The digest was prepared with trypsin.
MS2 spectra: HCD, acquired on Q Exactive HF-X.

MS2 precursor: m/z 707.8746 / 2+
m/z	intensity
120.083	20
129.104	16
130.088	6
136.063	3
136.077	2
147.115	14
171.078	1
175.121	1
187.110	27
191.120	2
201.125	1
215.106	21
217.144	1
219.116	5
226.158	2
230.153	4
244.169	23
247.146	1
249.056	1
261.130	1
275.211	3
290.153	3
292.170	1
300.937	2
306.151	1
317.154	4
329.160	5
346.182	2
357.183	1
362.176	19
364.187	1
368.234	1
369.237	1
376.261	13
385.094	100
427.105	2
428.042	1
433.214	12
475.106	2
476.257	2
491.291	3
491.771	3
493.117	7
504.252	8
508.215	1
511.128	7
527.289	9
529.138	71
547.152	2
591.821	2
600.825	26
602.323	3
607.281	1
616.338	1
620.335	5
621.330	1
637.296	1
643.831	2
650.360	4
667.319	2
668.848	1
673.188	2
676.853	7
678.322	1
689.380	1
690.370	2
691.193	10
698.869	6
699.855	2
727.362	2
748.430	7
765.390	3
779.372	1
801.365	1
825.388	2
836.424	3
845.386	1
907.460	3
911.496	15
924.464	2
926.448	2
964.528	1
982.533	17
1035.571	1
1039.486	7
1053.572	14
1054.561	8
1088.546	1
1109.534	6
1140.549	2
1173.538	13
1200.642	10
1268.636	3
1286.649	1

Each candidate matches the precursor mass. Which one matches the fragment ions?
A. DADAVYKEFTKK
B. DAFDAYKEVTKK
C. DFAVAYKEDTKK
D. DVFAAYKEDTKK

D; DVFAAYKEDTKK. The counts of b and y ions that match are 6 for A, 6 for B, 16 for C and 22 for D.

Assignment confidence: 99%
Peak identities: immonium F 120.083, y_1-H2O 129.104, y_1-NH3 130.088, immonium Y 136.077, y_1 147.115, a_2 187.110, int. FA-CO 191.120, b_2 215.106, int. FA 219.116, int. TK 230.153, int. VF 247.146, y_2 275.211, int. FAA 290.153, int. YK 292.170, int. AAY 306.151, b_3 362.176, y_3 376.261, b_4 433.214, a_5 476.257, y_4 491.291, y_8^2 491.771, b_5 504.252, y_9^2 527.289, y_10-H2O^2 591.821, y_10^2 600.825, y_5-H2O 602.323, y_5 620.335, y_11^2 650.360, b_6 667.319, p-H2O^2 698.869, y_6 748.430, y_7 911.496, b_8 924.464, y_8-H2O 964.528, y_8 982.533, y_9-H2O 1035.571, b_9 1039.486, y_9 1053.572, y_10 1200.642, b_11 1268.636